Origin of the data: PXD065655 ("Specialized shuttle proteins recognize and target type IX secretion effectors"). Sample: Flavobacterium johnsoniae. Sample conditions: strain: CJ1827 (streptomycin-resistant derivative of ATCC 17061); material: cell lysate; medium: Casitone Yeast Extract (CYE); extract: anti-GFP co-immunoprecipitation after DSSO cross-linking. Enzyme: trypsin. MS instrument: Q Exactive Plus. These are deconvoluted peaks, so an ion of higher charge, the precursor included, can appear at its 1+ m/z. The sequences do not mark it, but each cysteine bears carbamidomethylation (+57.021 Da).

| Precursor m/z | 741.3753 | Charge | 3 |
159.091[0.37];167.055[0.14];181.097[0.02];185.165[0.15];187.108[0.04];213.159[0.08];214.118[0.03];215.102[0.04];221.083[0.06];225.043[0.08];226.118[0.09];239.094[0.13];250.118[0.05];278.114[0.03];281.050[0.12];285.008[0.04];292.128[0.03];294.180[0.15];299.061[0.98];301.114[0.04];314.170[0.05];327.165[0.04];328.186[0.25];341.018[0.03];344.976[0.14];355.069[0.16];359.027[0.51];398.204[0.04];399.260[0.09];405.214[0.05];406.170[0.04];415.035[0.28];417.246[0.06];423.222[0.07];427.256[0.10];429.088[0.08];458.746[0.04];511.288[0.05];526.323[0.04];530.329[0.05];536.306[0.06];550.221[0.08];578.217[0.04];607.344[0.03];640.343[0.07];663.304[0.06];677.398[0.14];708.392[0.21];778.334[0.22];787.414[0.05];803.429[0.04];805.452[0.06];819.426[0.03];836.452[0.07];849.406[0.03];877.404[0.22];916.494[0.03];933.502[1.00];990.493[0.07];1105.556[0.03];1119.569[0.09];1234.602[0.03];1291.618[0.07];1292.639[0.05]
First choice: none found